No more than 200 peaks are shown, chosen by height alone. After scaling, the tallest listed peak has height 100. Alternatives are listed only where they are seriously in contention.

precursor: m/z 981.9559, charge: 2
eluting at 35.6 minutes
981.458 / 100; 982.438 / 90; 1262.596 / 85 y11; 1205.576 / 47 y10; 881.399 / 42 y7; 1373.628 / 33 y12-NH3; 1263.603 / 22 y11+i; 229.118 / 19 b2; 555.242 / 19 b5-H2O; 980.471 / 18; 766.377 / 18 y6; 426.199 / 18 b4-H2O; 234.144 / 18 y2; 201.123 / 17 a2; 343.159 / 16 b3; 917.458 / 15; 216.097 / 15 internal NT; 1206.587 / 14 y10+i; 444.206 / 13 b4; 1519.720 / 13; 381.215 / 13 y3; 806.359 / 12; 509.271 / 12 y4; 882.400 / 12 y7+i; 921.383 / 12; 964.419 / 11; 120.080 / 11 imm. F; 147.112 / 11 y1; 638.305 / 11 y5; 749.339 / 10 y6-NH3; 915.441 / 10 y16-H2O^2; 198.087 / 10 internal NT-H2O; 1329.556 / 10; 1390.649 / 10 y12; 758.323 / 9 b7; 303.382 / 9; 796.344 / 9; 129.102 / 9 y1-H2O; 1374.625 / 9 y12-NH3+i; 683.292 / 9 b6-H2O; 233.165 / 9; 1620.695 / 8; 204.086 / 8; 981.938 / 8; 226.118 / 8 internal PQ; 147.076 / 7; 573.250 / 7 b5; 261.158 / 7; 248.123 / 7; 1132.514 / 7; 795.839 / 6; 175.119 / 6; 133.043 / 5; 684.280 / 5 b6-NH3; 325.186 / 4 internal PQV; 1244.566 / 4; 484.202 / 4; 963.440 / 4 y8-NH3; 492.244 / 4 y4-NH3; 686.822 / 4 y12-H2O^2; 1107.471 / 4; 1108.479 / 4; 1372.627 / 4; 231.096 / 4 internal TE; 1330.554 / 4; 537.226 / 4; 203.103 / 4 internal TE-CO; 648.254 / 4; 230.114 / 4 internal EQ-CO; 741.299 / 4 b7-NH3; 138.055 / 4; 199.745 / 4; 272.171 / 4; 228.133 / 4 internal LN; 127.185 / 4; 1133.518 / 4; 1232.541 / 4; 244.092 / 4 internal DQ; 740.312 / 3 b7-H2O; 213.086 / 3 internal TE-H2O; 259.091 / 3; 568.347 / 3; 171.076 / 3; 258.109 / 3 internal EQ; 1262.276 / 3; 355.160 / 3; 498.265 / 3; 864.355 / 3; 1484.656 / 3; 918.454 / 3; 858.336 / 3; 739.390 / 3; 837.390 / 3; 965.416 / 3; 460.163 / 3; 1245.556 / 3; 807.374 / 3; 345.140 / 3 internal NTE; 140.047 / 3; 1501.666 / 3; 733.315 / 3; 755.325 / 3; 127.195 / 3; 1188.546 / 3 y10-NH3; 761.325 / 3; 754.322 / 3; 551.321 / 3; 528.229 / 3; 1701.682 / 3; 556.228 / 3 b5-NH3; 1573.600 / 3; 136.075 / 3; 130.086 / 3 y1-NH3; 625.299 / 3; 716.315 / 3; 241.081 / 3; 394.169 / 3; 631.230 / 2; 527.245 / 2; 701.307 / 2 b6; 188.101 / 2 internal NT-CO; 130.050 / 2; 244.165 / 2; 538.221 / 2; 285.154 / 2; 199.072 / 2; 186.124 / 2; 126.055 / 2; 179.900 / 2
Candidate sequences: {"DLNTEQGPQVDQEQFSK": "99%"}
Modified residues: none
Formula: C82H127N23O33
Share of listed intensity explained: 53%
Backbone bonds with an ion: 13 of 16
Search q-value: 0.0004
Observed mass: 1961.897 Da
Stretches of unproven order: D1-L2, P8-V10

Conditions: Digestion protease: trypsin. Fragmentation mode: HCD.